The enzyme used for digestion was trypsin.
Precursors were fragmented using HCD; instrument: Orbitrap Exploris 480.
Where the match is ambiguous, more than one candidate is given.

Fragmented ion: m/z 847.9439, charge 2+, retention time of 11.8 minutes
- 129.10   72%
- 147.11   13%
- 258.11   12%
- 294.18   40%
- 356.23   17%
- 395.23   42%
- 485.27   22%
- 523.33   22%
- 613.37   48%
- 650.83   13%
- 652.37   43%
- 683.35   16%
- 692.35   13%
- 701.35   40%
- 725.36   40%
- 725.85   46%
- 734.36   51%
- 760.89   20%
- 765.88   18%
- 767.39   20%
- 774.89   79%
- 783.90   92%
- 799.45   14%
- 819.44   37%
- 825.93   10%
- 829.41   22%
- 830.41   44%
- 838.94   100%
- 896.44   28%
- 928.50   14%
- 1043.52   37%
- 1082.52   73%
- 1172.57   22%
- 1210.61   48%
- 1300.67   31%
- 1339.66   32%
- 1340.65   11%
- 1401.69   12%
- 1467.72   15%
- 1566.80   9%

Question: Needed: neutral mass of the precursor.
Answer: Neutral mass: 1693.873 Da; formula: (m/z − 1.00728) × 2.

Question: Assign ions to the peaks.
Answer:
y1 +K 147.11
y2 +F 294.18
y3 +T 395.23
y4 +K 523.33
y5 +E 652.37
y6 +D 767.39
y7 +E 896.44
y8 +W 1082.52
y9 +K 1210.61
y10 +E 1339.66
y11 +Q 1467.72
y11^2+ 734.36
y12 +V 1566.80
y12^2+ 783.90
b3 +KVQ 356.23
b4 +E 485.27
b5 +K 613.37
b6 +W 799.45
b7 +E 928.50
b8 +D 1043.52
b9 +E 1172.57
b10 +K 1300.67
b10^2+ 650.83
b11 +T 1401.69
b11^2+ 701.35
b12^2+ +F 774.89
y1-H2O 129.10
y11-H2O^2+ 725.36
y11-NH3^2+ 725.85
b11-H2O^2+ 692.35
b12-H2O^2+ 765.88
p-H2O^2+ 838.94
internal QE 258.11

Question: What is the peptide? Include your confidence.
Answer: KVQEKWEDEKTFK, 0.99

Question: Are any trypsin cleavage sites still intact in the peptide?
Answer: The enzyme failed to cut after K1, K5 and K10, giving a count of 3.

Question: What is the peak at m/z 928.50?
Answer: The identity of the m/z 928.50 peak is b7: the first 7 residues (KVQEKWE), charge 1+.

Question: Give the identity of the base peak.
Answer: Ion: p-H2O^2+. m/z: 838.94. Corresponds to the whole peptide after loss of water.

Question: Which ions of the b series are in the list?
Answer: b3, b4, b5, b6, b7, b8, b9, b10, b11 and b12.